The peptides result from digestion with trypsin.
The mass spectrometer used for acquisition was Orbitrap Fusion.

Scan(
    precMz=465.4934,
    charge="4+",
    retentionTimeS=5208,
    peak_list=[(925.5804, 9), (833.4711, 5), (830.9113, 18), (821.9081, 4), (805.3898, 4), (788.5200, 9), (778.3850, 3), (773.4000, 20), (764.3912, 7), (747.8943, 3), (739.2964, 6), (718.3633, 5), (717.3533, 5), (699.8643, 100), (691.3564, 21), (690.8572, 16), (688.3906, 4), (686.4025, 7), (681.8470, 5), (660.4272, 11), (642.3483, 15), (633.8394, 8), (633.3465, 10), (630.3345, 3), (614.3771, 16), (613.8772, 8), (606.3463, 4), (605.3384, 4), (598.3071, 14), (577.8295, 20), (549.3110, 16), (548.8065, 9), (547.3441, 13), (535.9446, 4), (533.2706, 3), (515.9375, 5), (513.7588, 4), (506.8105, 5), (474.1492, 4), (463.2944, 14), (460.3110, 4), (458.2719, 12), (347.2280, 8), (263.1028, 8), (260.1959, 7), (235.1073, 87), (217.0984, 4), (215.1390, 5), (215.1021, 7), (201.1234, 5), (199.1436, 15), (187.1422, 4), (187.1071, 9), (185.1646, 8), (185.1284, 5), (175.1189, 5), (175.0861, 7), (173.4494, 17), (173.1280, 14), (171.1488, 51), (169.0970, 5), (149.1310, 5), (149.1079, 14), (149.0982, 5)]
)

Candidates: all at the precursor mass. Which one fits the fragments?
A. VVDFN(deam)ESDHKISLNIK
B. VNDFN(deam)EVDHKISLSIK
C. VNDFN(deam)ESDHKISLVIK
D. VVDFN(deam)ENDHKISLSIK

D: VVDFN(deam)ENDHKISLSIK.

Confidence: near certain
Interpreted peaks: 699.8643 y12(2+); 235.1073 int(DF-28); 171.1488 a2; 691.3564 y12-17(2+); 577.8295 y10(2+); 773.4000 y13(2+); 830.9113 y14(2+); 690.8572 y12-18(2+); 199.1436 b2; 642.3483 y11(2+); 463.2944 y8(2+); 173.1280 int(IS-28); 547.3441 y5; 660.4272 y6; 633.3465 y11-18(2+); 788.5200 y7; 925.5804 y8; 187.1071 int(VD-28); 263.1028 int(DF); 347.2280 y3; 633.8394 y11-17(2+); 215.1021 int(VD); 260.1959 y2; 764.3912 y13-18(2+); 201.1234 int(IS); 515.9375 y13(3+); 474.1492 int(N(deam)END); 821.9081 y14-18(2+); 460.3110 y4